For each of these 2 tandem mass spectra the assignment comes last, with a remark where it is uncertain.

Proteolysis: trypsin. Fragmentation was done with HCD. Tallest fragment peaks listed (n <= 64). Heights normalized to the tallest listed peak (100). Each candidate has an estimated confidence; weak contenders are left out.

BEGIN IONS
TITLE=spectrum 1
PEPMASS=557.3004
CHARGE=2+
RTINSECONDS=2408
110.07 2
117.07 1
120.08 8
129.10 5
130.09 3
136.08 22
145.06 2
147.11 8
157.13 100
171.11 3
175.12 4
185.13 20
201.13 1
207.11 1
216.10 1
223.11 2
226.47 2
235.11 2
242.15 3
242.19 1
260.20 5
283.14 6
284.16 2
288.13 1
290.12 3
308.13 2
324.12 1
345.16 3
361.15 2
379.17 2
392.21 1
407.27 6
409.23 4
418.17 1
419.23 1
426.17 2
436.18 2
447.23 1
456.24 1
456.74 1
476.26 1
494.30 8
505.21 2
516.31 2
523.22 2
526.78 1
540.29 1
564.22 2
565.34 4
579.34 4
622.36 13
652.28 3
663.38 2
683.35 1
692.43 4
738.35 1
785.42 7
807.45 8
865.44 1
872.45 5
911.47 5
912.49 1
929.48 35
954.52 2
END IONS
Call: AIGSYGASFLK
How sure: likely
Lower-ranked matches: AIGSYGASFIK [long shot]
These differ only by I and L, which have the same mass.
Peak assignments, taking the likeliest candidate: 117.07 -> internal GS-28 | 120.08 -> imm. F | 129.10 -> y1-18 | 130.09 -> y1-17 | 136.08 -> imm. Y | 145.06 -> internal GS | 147.11 -> y1 | 157.13 -> a2 | 171.11 -> internal IG | 185.13 -> b2 | 207.11 -> internal SF-28 | 216.10 -> internal GAS | 235.11 -> internal SF | 242.15 -> b3 | 242.19 -> y2-18 | 260.20 -> y2 | 290.12 -> internal GSY-18 | 308.13 -> internal GSY | 379.17 -> internal SYGA | 407.27 -> y3 | 419.23 -> internal ASFL | 456.24 -> y9-18^2+ | 456.74 -> y9-18^2+ 13C | 494.30 -> y4 | 565.34 -> y5 | 622.36 -> y6 | 785.42 -> y7 | 872.45 -> y8 | 911.47 -> y9-18 | 929.48 -> y9

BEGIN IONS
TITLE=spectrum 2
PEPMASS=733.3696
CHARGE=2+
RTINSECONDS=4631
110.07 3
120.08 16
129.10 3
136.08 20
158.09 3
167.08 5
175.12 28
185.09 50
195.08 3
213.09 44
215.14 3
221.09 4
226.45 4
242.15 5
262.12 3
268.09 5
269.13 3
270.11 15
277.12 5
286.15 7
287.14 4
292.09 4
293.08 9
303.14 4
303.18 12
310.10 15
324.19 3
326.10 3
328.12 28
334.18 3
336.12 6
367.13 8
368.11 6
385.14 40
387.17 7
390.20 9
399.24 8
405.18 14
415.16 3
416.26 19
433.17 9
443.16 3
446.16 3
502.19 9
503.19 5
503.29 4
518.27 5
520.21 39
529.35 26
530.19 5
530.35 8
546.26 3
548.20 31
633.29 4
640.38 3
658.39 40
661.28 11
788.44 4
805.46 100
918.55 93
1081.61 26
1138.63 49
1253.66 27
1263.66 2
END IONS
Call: DPDGYLFEILQR
How sure: likely
Lower-ranked matches: DPDGYLFEIIQR [long shot]
These differ only by I and L, which have the same mass.
Peak assignments, taking the likeliest candidate: 120.08 -> imm. F | 136.08 -> imm. Y | 158.09 -> y1-17 | 175.12 -> y1 | 185.09 -> a2 | 195.08 -> b2-18 | 213.09 -> b2 | 221.09 -> internal GY | 242.15 -> internal LQ | 270.11 -> internal PDG | 277.12 -> internal FE | 286.15 -> y2-17 | 303.18 -> y2 | 310.10 -> b3-18 | 328.12 -> b3 | 334.18 -> internal GYL | 336.12 -> internal DGY | 367.13 -> b4-18 | 385.14 -> b4 | 390.20 -> internal LFE | 399.24 -> y3-17 | 416.26 -> y3 | 433.17 -> internal PDGY | 503.29 -> internal LFEI | 520.21 -> a5 | 529.35 -> y4 | 530.19 -> b5-18 | 546.26 -> internal PDGYL | 548.20 -> b5 | 633.29 -> a6 | 640.38 -> y5-18 | 658.39 -> y5 | 661.28 -> b6 | 788.44 -> y6-17 | 805.46 -> y6 | 918.55 -> y7 | 1081.61 -> y8 | 1138.63 -> y9 | 1253.66 -> y10